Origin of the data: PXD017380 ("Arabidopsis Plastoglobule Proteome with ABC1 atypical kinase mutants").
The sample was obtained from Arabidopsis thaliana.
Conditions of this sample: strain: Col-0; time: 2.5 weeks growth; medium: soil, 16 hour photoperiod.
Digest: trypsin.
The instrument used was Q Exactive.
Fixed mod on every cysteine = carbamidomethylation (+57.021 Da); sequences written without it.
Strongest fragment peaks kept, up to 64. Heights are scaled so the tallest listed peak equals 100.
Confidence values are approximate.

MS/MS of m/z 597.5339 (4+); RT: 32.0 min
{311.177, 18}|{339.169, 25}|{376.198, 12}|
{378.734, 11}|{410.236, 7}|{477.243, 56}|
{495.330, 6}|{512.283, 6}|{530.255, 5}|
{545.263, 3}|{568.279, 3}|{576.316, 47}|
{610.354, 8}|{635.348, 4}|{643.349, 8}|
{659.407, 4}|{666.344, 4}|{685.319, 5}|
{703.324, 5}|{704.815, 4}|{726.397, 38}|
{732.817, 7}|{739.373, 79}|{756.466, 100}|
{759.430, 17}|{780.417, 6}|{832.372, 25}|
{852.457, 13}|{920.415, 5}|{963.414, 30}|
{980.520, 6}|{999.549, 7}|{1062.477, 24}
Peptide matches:
- ATEDKSAEMVTDEGAIYVTSNR, 0.99
Modifications: none
Elemental formula: C98H159N27O40S
Share of listed intensity explained: 52%
Cleavages seen: 12 of 21
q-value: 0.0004
Observed mass: 2386.106 Da
Order not fixed by the main ion series: A1-K5, S6-A7, T11-E13, S20-R22
Peak annotations: 376.198 y3, 477.243 y4, 545.263 b5, 576.316 y5, 685.319 b7-H2O, 703.324 b7, 732.817 b14++, 739.373 y6, 832.372 b8, 852.457 y7, 963.414 b9, 980.520 y9, 1062.477 b10